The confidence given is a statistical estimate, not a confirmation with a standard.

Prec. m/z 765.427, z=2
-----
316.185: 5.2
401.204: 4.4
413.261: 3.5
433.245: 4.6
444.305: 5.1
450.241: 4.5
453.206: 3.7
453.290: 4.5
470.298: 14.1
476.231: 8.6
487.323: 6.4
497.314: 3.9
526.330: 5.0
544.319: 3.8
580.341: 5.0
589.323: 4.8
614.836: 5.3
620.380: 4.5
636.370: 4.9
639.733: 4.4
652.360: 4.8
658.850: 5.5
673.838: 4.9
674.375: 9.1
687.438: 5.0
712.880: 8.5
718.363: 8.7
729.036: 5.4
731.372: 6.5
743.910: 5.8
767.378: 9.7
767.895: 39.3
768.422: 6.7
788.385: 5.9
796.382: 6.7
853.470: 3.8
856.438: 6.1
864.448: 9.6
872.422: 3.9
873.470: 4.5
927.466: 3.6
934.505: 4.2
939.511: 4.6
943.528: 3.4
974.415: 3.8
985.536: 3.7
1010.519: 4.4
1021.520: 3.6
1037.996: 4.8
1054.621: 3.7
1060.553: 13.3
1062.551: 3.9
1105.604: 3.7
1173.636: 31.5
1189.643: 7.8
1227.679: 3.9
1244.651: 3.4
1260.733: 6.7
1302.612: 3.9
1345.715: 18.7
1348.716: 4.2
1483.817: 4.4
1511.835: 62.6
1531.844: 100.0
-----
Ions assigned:
470.298,b5
476.231,y4
580.341,b6-H2O
718.363,y6
1054.621,b9
1060.553,y8
1173.636,y9
1244.651,y10
1345.715,y11
Interpretation: LATALQK[hydroxyisobutyryl]LEEAEK
Reliability: fairly high, 85%
Also possible: another sequence or form [very low, 15%]
Modifications: hydroxyisobutyrylation on K7; Theoretical neutral mass: 1528.8348 Da; Matched intensity: 19%; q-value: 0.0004; Measured neutral mass: 1528.839 Da; Residues the ladder does not order: L1-A2, Q6-K7, L8-E9, E10-K13

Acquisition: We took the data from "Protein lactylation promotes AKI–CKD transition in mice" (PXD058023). The biological material was derived from Mus musculus. Conditions of this sample: material: kidney. The enzyme used for digestion was trypsin. Analysis was carried out on timsTOF Pro. Processing: isotope clusters collapsed and converted to charge 1; other peaks left as measured.